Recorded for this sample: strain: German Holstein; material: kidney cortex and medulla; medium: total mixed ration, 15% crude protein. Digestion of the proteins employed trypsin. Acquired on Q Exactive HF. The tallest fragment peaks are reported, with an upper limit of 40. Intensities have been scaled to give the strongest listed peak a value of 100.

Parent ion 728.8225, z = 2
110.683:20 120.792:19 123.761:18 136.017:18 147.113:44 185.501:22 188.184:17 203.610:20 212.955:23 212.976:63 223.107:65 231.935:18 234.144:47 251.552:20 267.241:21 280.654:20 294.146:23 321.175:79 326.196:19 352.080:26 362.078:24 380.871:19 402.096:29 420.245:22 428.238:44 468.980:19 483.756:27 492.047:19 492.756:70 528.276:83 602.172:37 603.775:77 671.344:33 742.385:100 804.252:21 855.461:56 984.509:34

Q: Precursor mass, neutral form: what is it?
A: Taking the proton mass 1.00728 off the m/z and then multiplying by 2 gives 1455.630 Da.

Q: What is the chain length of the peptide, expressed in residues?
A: It has 13 residues.

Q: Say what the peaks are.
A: y_7 742.385; y_10++ 528.276; y_3 321.175; y_11++ 603.775; y_9++ 492.756; a_2 223.107; y_8 855.461; y_2 234.144; y_8++ 428.238; y_1 147.113; b_5 602.172; y_9 984.509; y_6 671.344; b_3 402.096; y_9-H2O++ 483.756; int. C[Trioxidation]AE 352.080; y_4 420.245

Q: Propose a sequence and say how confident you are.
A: SYC[Trioxidation]AEIAHNVSSK
ID confidence: 90%

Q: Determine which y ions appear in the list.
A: y1, y2, y3, y4, y6, y7, y8, y9, y10 and y11.

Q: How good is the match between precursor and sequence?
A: The calculated m/z equals 728.8223; accordingly, the error equals +0.3 ppm.